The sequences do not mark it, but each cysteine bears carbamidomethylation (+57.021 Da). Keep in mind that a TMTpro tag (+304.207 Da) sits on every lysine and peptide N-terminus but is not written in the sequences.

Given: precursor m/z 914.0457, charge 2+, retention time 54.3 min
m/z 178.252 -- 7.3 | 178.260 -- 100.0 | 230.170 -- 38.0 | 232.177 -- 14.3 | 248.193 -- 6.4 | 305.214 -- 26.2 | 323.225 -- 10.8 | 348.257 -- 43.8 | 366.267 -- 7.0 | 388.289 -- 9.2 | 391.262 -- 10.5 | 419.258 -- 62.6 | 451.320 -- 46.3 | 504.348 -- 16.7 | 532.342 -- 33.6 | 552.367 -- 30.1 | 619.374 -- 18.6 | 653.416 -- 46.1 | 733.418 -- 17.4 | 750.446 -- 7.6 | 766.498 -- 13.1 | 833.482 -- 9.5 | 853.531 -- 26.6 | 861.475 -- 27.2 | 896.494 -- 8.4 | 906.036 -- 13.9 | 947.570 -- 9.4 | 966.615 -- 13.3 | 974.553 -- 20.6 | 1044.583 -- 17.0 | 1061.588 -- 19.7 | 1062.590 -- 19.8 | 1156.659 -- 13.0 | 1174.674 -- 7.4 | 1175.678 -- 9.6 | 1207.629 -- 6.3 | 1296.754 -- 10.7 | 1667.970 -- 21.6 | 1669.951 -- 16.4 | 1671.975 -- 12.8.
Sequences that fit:
#1 NISNQLSITTK: 99%
Modifications: only the fixed ones; Mass error: +0.5 ppm; Intensity explained: 57%; Bonds covered: 10 of 10; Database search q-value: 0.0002; Source protein: Secernin-3 (Scrn3, Q3TMH2); Species: Mus musculus; Order taken from the database: none
What each peak is:
m/z 178.252 -- 7.3 ? | 178.260 -- 100.0 ? | 230.170 -- 38.0 ? | 232.177 -- 14.3 ? | 248.193 -- 6.4 ? | 305.214 -- 26.2 intact tag | 323.225 -- 10.8 ? | 348.257 -- 43.8 ? | 366.267 -- 7.0 ? | 388.289 -- 9.2 ? | 391.262 -- 10.5 a1 | 419.258 -- 62.6 b1 | 451.320 -- 46.3 y1 | 504.348 -- 16.7 a2 | 532.342 -- 33.6 b2 | 552.367 -- 30.1 y2 | 619.374 -- 18.6 b3 | 653.416 -- 46.1 y3 | 733.418 -- 17.4 b4 | 750.446 -- 7.6 ? | 766.498 -- 13.1 y4 | 833.482 -- 9.5 a5 | 853.531 -- 26.6 y5 | 861.475 -- 27.2 b5 | 896.494 -- 8.4 ? | 906.036 -- 13.9 ? | 947.570 -- 9.4 ? | 966.615 -- 13.3 y6 | 974.553 -- 20.6 b6 | 1044.583 -- 17.0 ? | 1061.588 -- 19.7 b7 | 1062.590 -- 19.8 b7 isotope | 1156.659 -- 13.0 b8-H2O | 1174.674 -- 7.4 b8 | 1175.678 -- 9.6 b8 isotope | 1207.629 -- 6.3 ? | 1296.754 -- 10.7 ? | 1667.970 -- 21.6 ? | 1669.951 -- 16.4 ? | 1671.975 -- 12.8 ?.

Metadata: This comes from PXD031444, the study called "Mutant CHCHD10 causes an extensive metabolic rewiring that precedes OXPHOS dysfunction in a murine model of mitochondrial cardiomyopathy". Species of origin: Mus musculus. Sample details: material: heart. The proteins were cleaved with trypsin. The instrument was Orbitrap Fusion Lumos, and the fragmentation method was HCD.